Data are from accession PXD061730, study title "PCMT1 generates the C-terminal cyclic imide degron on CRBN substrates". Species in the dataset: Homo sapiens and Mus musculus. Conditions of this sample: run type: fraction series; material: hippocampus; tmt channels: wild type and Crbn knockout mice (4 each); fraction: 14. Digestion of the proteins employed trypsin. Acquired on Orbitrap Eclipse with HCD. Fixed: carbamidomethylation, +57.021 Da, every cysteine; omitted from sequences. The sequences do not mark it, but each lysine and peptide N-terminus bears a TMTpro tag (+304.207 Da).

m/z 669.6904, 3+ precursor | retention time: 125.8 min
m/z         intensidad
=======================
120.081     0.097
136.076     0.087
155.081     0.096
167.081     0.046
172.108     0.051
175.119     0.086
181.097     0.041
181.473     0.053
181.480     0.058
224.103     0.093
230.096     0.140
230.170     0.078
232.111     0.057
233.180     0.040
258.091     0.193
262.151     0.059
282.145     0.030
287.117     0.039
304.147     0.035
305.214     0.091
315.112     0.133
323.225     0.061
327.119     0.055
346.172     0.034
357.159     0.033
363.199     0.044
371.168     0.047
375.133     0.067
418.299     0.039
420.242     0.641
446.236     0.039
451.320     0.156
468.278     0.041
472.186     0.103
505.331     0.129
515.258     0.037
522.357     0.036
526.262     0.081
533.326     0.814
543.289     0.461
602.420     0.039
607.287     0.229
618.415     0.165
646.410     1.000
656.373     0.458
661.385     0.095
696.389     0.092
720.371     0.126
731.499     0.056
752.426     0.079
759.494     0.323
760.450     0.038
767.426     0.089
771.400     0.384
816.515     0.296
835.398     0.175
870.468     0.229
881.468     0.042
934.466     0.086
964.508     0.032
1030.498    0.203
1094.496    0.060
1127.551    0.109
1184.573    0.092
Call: DLLLGPCVDLPM(+15.99)TSR, probability 0.99
Modifications: oxidation on M12; Theoretical neutral mass: 2006.0501 Da; Error: -0.4 ppm; Intensity explained: 80%; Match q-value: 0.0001; Protein match: Rho guanine nucleotide exchange factor 2 (Arhgef2, Q60875); Taxon: Mus musculus
Peak annotations:
mz,ion
155.081,int(GP)
175.119,y1
230.096,int(PC-28)
258.091,int(PC)
262.151,y2
304.147,y5(2+)
305.214,cleaved tag
315.112,int(GPC)
346.172,y3-17
357.159,int(PCV)
363.199,y3
375.133,int(CVD)
420.242,b1
446.236,y4-64
472.186,int(PCVD)
505.331,a2
533.326,b2
543.289,y5-64
607.287,y5
618.415,a3
646.410,b3
656.373,y6-64
720.371,y6
731.499,a4
759.494,b4
771.400,y7-64
816.515,b5
835.398,y7
870.468,y8-64
934.466,y8
1030.498,y9-64
1094.496,y9
1127.551,y10-64
1184.573,y11-64